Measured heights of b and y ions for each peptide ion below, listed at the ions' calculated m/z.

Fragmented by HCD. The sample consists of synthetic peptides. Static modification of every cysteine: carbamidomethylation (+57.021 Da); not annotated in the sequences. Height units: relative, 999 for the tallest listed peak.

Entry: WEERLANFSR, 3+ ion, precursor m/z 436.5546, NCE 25
175.12 20 y1
262.15 20 y2
316.13 20 b2
409.22 50 y3
432.25 40 y7^2
496.77 400 y8^2
523.26 80 y4
561.29 999 y9^2
594.30 20 y5
707.38 10 y6

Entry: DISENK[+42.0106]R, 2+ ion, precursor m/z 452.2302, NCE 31
175.12 50 y1
229.12 90 b2
338.17 20 y5^2
345.22 20 y2
459.27 180 y3
588.31 120 y4
675.34 999 y5

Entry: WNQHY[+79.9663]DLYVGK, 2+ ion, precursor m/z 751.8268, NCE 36
147.11 270 y1
204.13 999 y2
301.13 130 b2
303.20 400 y3
429.19 20 b3
462.66 60 b6^2
466.27 80 y4
537.74 40 y8^2
566.25 60 b4
579.35 50 y5
658.79 20 y10^2
694.38 40 y6
809.28 100 b5
924.30 280 b6
937.41 60 y7
1037.39 370 b7
1074.47 70 y8
1200.45 190 b8
1299.52 20 b9

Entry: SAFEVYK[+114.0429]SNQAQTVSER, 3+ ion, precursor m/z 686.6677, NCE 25
159.08 200 b2
175.12 180 y1
304.16 50 y2
306.14 220 b3
391.19 430 y3
435.19 460 b4
490.26 260 y4
534.26 210 b5
560.27 60 y10^2
591.31 669 y5
634.80 60 b10^2
670.32 100 b11^2
681.34 589 y11^2
697.32 60 b6
719.37 539 y6
762.87 999 y12^2
790.41 569 y7
812.41 529 y13^2
834.40 70 b14^2
876.93 260 y14^2
877.92 70 b15^2
918.46 140 y8
939.46 100 b7
950.46 230 y15^2
1032.51 150 y9
1119.54 320 y10

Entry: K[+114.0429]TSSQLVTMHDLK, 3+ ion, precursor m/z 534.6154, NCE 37
147.11 350 y1
256.64 20 y4^2
260.20 370 y2
322.17 30 y5^2
344.19 120 b2
372.69 40 y6^2
375.22 230 y3
422.22 30 y7^2
431.22 110 b3
480.26 30 b8^2
512.28 509 y4
518.26 130 b4
586.31 40 y10^2
643.32 310 y5
646.32 629 b5
728.37 30 b12^2
744.37 999 y6
759.40 280 b6
843.44 410 y7
858.47 30 b7
956.52 180 y8

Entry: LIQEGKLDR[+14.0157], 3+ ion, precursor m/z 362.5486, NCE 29
189.13 759 y1
227.18 90 b2
273.17 50 y4^2
301.68 250 y5^2
304.16 380 y2
366.21 60 y6^2
417.25 999 y3
430.24 220 y7^2
486.78 849 y8^2
545.34 110 y4
602.36 889 y5
731.40 789 y6
859.46 110 y7

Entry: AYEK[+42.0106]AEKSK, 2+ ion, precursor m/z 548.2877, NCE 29
147.11 270 y1
234.14 220 y2
235.11 589 b2
362.24 270 y3
366.72 40 y6^2
431.24 410 y7^2
491.28 80 y4
512.77 450 y8^2
534.26 90 b4
562.32 500 y5
732.43 480 y6
861.47 999 y7
949.46 50 b8

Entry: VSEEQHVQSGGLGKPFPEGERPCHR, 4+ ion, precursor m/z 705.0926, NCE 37
175.12 200 y1
187.11 50 b2
312.18 10 y2
363.18 30 y5^2
379.85 10 y9^3
445.19 10 b4
456.22 120 y7^2
503.92 10 y12^3
569.26 340 y4
569.76 150 b11^2
627.64 20 y17^3
642.80 50 y10^2
670.33 20 y18^3
691.33 999 y11^2
703.35 20 y19^3
710.31 130 b6
725.36 40 y5
749.04 80 y20^3
755.37 40 y12^2
783.88 200 y13^2
809.38 50 b7
834.74 10 y22^3
840.43 20 y14^2
840.92 30 b16^2
868.94 30 y15^2
877.75 10 y23^3
897.45 110 y16^2
906.76 60 y24^3
911.43 30 y7
937.44 40 b8
940.96 140 y17^2
1004.99 150 y18^2
1024.47 20 b9
1040.47 10 y8
1054.53 110 y19^2
1081.49 20 b10
1123.06 30 y20^2
1137.52 20 y9
1138.51 60 b11
1251.60 20 b12

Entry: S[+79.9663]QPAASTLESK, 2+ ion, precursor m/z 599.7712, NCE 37
147.11 180 y1
234.14 430 y2
296.06 70 b2
363.19 160 y3
452.24 500 y9^2
476.27 180 y4
577.32 150 y5
664.35 350 y6
735.39 629 y7
806.43 649 y8
903.48 999 y9

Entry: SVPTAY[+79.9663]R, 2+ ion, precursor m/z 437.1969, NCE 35
175.12 140 y1
187.11 80 b2
344.15 250 y5^2
418.15 50 y2
489.19 420 y3
590.23 999 y4
687.29 450 y5

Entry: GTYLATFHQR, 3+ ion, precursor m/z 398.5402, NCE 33
159.08 280 b2
175.12 430 y1
220.62 370 y3^2
294.16 340 y4^2
303.18 440 y2
322.14 20 b3
344.68 420 y5^2
380.20 579 y6^2
436.74 170 y7^2
440.24 809 y3
506.26 20 b5
518.27 30 y8^2
587.30 649 y4
688.35 689 y5
759.39 999 y6
872.47 130 y7

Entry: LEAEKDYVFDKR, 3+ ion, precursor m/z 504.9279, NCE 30
175.12 250 y1
243.13 490 b2
283.16 80 y4^2
303.21 889 y2
414.22 130 y6^2
418.24 160 y3
535.79 280 y8^2
565.31 579 y4
600.31 160 y9^2
635.82 999 y10^2
664.38 250 y5
686.34 80 b6
700.35 729 y11^2
827.44 220 y6
849.40 160 b7
942.47 370 y7
948.47 410 b8

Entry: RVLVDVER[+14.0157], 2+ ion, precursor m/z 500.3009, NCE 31
189.13 739 y1
256.18 30 b2
318.18 10 y2
369.26 30 b3
417.25 869 y3
468.33 50 b4
532.27 90 y4
583.36 999 b5
631.34 80 y5
682.42 170 b6
744.43 240 y6
811.47 539 b7
843.49 260 y7

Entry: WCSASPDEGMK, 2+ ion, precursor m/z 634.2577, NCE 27
147.11 50 y1
335.17 70 y3
347.12 320 b2
434.15 50 b3
464.22 100 y4
505.19 10 b4
541.22 70 y10^2
579.24 20 y5
676.30 370 y6
763.33 270 y7
834.37 200 y8
921.40 999 y9
1081.43 250 y10